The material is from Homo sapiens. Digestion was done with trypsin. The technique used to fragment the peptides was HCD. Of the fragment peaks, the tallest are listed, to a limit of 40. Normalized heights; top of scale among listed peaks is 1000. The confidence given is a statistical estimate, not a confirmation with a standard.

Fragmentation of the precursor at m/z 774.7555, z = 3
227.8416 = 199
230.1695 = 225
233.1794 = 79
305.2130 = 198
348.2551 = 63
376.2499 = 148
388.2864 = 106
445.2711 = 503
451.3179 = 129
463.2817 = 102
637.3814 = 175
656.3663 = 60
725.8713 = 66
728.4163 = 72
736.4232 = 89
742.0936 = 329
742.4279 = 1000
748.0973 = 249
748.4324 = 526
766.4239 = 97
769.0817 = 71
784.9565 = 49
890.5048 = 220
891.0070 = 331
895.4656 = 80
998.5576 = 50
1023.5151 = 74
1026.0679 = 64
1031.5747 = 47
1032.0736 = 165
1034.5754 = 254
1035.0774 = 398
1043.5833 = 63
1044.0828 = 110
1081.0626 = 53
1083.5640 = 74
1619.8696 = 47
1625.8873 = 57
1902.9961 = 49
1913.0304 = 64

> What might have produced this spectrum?
  (tmtpro)-AS(ph)PNLK(tmtpro)QEEGEK(tmtpro)	0.99

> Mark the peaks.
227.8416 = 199 [?]
230.1695 = 225 [?]
233.1794 = 79 [?]
305.2130 = 198 [intact tag]
348.2551 = 63 [a(1)]
376.2499 = 148 [b(1)]
388.2864 = 106 [?]
445.2711 = 503 [b(2)-H3PO4]
451.3179 = 129 [y(1)]
463.2817 = 102 [?]
637.3814 = 175 [y(3)]
656.3663 = 60 [b(4)-H3PO4]
725.8713 = 66 [?]
728.4163 = 72 [y(7)++]
736.4232 = 89 [?]
742.0936 = 329 [precursor-H3PO4+++]
742.4279 = 1000 [?]
748.0973 = 249 [?]
748.4324 = 526 [?]
766.4239 = 97 [y(4)]
769.0817 = 71 [precursor-NH3+++]
784.9565 = 49 [y(8)++]
890.5048 = 220 [y(10)++]
891.0070 = 331 [y(10)++ isotope]
895.4656 = 80 [y(5)]
998.5576 = 50 [?]
1023.5151 = 74 [y(6)]
1026.0679 = 64 [?]
1031.5747 = 47 [?]
1032.0736 = 165 [?]
1034.5754 = 254 [?]
1035.0774 = 398 [?]
1043.5833 = 63 [?]
1044.0828 = 110 [?]
1081.0626 = 53 [?]
1083.5640 = 74 [?]
1619.8696 = 47 [?]
1625.8873 = 57 [?]
1902.9961 = 49 [?]
1913.0304 = 64 [?]

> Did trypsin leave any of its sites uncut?
Missed cleavages: 1; C-terminal to K6.